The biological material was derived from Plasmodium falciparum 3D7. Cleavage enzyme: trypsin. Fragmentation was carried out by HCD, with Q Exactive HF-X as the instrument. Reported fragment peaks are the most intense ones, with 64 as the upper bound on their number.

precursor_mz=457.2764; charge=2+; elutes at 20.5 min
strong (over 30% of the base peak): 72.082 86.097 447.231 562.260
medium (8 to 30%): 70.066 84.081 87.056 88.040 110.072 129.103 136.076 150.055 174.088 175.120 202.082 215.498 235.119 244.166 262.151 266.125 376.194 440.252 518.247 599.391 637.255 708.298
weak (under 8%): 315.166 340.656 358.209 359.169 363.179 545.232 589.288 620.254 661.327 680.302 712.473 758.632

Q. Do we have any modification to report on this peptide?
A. None to report.

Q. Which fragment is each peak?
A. 70.066 -> imm P, 84.081 -> imm K-NH3, 86.097 -> imm L/I, 87.056 -> a1, 129.103 -> y1-H2O, 174.088 -> a2, 202.082 -> b2, 244.166 -> y2, 315.166 -> b3, 358.209 -> y3, 599.391 -> y5, 712.473 -> y6

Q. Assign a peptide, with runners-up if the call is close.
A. NSILKNPK
How sure: 95%

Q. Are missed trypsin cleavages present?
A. Yes: after K5 (1 in all).

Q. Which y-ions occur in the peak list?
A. y2, y3, y5 and y6.